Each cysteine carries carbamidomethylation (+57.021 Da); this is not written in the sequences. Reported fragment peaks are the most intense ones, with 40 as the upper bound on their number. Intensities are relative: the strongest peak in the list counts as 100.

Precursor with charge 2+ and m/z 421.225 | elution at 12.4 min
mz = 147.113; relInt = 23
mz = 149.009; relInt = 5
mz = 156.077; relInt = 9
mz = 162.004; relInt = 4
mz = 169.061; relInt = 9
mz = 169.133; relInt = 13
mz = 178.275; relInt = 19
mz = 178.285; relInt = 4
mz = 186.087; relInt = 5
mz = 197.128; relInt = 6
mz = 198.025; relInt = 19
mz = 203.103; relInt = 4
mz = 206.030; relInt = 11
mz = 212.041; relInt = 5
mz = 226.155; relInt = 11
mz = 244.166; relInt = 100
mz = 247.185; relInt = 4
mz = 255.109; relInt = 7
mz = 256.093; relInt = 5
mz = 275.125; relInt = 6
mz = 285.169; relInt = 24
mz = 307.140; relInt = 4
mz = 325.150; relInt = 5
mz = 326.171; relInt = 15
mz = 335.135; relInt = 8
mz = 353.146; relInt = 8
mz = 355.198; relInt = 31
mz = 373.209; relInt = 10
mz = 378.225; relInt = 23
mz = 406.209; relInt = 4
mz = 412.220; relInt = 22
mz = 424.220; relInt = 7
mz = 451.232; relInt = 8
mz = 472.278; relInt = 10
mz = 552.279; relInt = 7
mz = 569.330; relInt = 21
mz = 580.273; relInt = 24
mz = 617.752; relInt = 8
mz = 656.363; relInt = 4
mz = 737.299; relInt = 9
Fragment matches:
  147.11 y(1)
  244.17 y(2)
  373.21 y(3)
  472.28 y(4)
  569.33 y(5)
  285.17 y(5)++
  656.36 y(6)
  186.09 b(2)
  226.16 y(2)-H2O
  355.20 y(3)-H2O
  169.06 b(2)-NH3
  255.11 b(3)-H2O
  256.09 b(3)-NH3
  353.15 b(4)-NH3
  451.23 b(5)-H2O
  580.27 b(6)-H2O
  412.22 parent-H2O++
  169.13 int. PV-CO
  197.13 int. PV
  326.17 int. PVE
Assignment: QGSPVEPK
Estimated confidence: 99%
Could also be: n/a
Modified residues: none
Monoisotopic mass: 840.4341 Da
Matched intensity: 68%
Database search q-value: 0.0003
From protein: Uncharacterized protein KIAA1671 (KIAA1671, Q9BY89)
Neutral mass: 840.435 Da
Residues whose order the peaks leave open: Q1-G2

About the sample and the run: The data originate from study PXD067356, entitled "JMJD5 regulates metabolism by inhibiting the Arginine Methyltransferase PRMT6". Species listed for the study: Homo sapiens and Mus musculus. Sample details: genotype: JMJD5 catalytically dead mutant. Cleaved with trypsin. Fragmentation by HCD; spectra measured on Orbitrap Fusion Lumos.